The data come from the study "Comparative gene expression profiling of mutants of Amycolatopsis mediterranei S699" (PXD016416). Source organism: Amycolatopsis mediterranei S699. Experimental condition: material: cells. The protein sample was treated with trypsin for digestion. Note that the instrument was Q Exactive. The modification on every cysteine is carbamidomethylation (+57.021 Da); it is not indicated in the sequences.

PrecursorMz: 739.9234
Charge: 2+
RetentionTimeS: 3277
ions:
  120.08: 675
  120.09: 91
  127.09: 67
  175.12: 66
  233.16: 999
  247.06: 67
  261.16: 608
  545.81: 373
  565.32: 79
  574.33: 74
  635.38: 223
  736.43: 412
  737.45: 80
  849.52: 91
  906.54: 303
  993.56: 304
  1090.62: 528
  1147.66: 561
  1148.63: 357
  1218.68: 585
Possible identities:
1. FLAGPSGLTFLSLR (high, 99%)
Modified residues: none
Elemental formula: C70H111N17O18
Calculated mass: 1477.8293 Da
Precursor mass error: +2.0 ppm
Intensity explained: 90%
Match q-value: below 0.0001
From protein: FMN-linked alkanal monooxygenase (RAM_09045, A0A9R0U747)
Measured neutral mass: 1477.832 Da
Order not fixed by the main ion series: F1-L2, F10-L13
Assignments: 120.08 = imm(F); 175.12 = y1; 233.16 = a2; 261.16 = b2; 545.81 = y10²⁺; 565.32 = y11-H2O²⁺; 574.33 = y11²⁺; 635.38 = y5; 736.43 = y6; 849.52 = y7; 906.54 = y8; 993.56 = y9; 1090.62 = y10; 1147.66 = y11; 1218.68 = y12